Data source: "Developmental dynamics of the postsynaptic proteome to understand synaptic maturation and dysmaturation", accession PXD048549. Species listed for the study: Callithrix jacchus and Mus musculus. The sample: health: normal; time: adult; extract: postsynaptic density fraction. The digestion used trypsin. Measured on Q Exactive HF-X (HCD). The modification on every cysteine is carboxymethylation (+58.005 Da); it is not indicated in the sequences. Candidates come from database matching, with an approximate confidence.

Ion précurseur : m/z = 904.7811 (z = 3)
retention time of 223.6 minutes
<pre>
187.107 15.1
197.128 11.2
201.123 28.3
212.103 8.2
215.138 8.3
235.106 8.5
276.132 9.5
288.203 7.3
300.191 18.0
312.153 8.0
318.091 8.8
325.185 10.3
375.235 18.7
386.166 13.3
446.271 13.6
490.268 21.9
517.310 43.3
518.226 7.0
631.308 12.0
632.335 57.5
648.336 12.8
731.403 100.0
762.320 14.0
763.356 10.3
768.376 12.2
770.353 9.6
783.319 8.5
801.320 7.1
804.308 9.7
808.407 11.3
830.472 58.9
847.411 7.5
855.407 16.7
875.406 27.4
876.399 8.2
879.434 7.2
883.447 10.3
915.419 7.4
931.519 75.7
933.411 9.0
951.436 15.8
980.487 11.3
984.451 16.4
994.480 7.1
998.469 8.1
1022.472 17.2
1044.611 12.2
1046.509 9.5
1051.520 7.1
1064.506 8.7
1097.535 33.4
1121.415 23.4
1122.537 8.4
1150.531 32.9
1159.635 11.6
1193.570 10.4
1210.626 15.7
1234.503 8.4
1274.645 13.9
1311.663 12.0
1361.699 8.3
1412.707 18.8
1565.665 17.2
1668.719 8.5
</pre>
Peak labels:
y2	288.203
y3	375.235
y4	446.271
y5	517.310
y6	632.335
y7	731.403
y8	830.472
y9	931.519
y10	1044.611
y11	1159.635
y12	1274.645
y13	1361.699
b6	648.336
b7	763.356
b9	951.436
b10	1064.506
b11	1193.570
b16	1668.719
b5-17	518.226
b6-17	631.308
b10-18	1046.509
TI-18 internal	197.128
IS internal	201.123
TI internal	215.138
TVV internal	300.191
SDD internal	318.091
Call: YGISNIDSTIEGTSDDLTVVDAASLR 0.99
Modified residues: none
Theoretical neutral mass: 2711.3137 Da
Matched intensity: 54%
Bond coverage: 17 of 25
Protein: Mitochondrial fission factor (MFF, A0A8I3WRP1)
Residues: 283-308
Species: Callithrix jacchus
Measured neutral mass: 2711.321 Da
Order not fixed by the main ion series: Y1-I6, S8-T9, G12-T13, L25-R26